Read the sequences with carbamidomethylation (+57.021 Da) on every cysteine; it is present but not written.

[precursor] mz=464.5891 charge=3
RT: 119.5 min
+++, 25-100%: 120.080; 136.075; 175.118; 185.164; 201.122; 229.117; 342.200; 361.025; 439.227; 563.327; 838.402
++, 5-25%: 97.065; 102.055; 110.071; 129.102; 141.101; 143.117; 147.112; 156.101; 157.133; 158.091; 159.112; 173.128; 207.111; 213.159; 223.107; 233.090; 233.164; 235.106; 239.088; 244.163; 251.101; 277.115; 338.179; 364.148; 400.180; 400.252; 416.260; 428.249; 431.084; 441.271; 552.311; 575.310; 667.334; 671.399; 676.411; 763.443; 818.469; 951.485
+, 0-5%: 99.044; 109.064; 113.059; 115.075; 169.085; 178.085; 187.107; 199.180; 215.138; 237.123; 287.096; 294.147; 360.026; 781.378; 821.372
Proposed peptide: DIIVIGNDITYR
Confidence: 99%
Mods: none
Chemical formula: C62H102N16O20
Calculated mass: 1390.7456 Da
Matched intensity: 54%
Bonds covered: 10 of 11
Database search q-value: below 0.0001
Source protein: Acetyl-CoA carboxylase 1 (Acaca, Q5SWU9)
Residues: 1675-1686
Observed mass: 1390.745 Da
Order not fixed by the main ion series: D1-I2
Labelled peaks: {"y1+": 175.118, "y2+": 338.179, "y3+": 439.227, "y4+": 552.311, "y5+": 667.334, "y6+": 781.378, "y7+": 838.402, "y8+": 951.485, "b2+": 229.117, "b3+": 342.200, "b4+": 441.271, "y1-NH3+": 158.091, "y7-NH3+": 821.372, "a2+": 201.122, "int IV-CO": 185.164, "int IV": 213.159, "int IT": 215.138, "int GND": 287.096, "int IGND": 400.180, "Imm-Y": 136.075}
Likely also present: YSLFGALR/2 at m/z 463.76, with b2+ 251.101, y4+ 416.260, y5+ 563.327, y6+ 676.411, y7+ 763.443

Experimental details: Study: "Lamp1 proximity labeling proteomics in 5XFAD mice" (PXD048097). Source organism: Mus musculus. Recorded for this sample: treatment: proximity labeling with Lamp1 bait. Enzyme: trypsin. Acquired on Q Exactive with HCD.